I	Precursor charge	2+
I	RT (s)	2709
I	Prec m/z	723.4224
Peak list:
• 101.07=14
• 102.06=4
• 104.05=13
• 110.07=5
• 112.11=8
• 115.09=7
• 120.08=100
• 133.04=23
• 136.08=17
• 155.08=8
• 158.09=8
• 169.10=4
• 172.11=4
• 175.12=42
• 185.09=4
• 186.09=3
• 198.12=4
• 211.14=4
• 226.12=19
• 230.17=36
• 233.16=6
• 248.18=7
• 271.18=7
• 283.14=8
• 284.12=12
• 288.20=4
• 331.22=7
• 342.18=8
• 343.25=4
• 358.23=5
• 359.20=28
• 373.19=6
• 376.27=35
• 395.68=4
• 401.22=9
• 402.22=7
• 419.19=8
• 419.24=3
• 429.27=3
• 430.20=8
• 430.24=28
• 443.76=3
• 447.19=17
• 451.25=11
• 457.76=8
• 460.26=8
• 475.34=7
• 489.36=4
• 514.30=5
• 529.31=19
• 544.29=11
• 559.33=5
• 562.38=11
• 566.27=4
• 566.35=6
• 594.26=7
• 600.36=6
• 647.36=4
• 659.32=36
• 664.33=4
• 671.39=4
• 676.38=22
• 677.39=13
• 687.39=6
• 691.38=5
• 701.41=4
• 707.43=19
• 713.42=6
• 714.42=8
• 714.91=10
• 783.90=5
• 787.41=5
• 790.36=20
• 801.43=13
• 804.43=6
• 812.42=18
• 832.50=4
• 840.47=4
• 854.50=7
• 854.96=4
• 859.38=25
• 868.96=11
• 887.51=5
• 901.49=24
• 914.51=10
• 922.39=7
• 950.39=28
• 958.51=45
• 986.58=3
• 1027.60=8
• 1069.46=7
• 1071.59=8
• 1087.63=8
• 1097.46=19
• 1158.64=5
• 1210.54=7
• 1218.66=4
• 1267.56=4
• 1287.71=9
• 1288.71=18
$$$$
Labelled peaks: 101.07 [Q immonium], 102.06 [E immonium], 104.05 [M immonium], 158.09 [y1-NH3], 175.12 [y1], 230.17 [whole tag], 271.18 [y2-NH3], 288.20 [y2], 331.22 [a1], 402.22 [y3-NH3], 419.24 [y3], 460.26 [b2], 559.33 [b3], 687.39 [b4], 714.42 [precursor-H2O^2], 714.91 [precursor-NH3^2], 801.43 [b5], 887.51 [y7], 914.51 [b6], 986.58 [y8], 1027.60 [b7], 1087.63 [y9], 1158.64 [b8]
Candidates:
1. [+229.1629]-ETVQNILMLR | secure, 99%
Chemical formula: C60[13C]4H113N16[15N]O18S | Calculated mass: 1444.8275 Da | Precursor error: +1.9 ppm | Share of listed intensity explained: 20% | Cleavages seen: 9 of 9 | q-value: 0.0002 | Species: Oceanidesulfovibrio marinus | Stretches of unproven order: none
Looks chimeric with: [+229.1629]-QADDMC[+57.0215]FIGPQFVAPSR, 3+, precursor 723.36. Ions: 359.20 [y3], 429.27 [b2], 430.24 [y4], 529.31 [y5], 544.29 [b3], 659.32 [b4], 676.38 [y6], 790.36 [b5], 804.43 [y7], 901.49 [y8], 950.39 [b6], 958.51 [y9], 1071.59 [y10], 1097.46 [b7], 1210.54 [b8], 1218.66 [y11], 1267.56 [b9]

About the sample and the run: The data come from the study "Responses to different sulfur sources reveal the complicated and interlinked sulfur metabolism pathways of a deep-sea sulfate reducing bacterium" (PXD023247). The analysed material came from Oceanidesulfovibrio marinus. Conditions of this sample: run type: fraction series; strain: CS1; material: cells. The proteins had been digested by trypsin. The fragmentation method was HCD, and the measurements were made on Q Exactive Plus.